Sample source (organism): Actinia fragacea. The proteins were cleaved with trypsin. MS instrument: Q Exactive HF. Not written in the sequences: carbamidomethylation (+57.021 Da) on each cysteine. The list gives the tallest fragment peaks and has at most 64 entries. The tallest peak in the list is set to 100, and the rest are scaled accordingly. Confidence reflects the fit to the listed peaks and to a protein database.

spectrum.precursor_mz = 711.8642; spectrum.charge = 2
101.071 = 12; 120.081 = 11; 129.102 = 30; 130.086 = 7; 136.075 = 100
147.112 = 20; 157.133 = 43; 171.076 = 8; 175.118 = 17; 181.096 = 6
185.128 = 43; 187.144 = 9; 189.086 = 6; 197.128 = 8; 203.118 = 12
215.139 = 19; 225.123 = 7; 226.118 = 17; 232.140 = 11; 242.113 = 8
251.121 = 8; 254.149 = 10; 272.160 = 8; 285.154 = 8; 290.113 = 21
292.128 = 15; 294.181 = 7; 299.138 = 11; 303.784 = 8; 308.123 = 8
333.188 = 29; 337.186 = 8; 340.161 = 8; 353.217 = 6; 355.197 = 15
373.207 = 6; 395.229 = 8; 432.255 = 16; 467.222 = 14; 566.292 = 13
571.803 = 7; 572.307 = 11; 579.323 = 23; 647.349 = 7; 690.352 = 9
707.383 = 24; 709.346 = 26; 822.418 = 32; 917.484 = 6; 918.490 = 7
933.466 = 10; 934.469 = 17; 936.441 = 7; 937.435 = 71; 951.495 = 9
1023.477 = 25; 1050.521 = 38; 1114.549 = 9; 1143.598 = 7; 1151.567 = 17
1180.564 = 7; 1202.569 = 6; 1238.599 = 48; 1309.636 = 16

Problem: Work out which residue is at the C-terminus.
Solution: Arginine, i.e. R.

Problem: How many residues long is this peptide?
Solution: 13 residues.

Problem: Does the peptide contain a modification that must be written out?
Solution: Modifications to report: none.

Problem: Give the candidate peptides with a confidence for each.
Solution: IASTLDDQFVTGR
Match probability: 0.99

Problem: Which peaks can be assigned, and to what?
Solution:
m/z 101.071: Imm-Q
m/z 120.081: Imm-F
m/z 157.133: a2
m/z 171.076: int ST-18
m/z 175.118: y1
m/z 185.128: b2
m/z 187.144: int TL-28
m/z 189.086: int ST
m/z 197.128: int TL-18
m/z 215.139: int TL
m/z 232.140: y2
m/z 254.149: b3-18
m/z 272.160: b3
m/z 333.188: y3
m/z 355.197: b4-18
m/z 373.207: b4
m/z 432.255: y4
m/z 579.323: y5
m/z 690.352: y6-17
m/z 707.383: y6
m/z 937.435: y8
m/z 1050.521: y9
m/z 1151.567: y10
m/z 1238.599: y11
m/z 1309.636: y12

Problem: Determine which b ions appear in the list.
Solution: b2, b3 and b4.

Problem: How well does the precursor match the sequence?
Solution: The theoretical value, m/z 711.8648, yields a relative error of -0.9 ppm.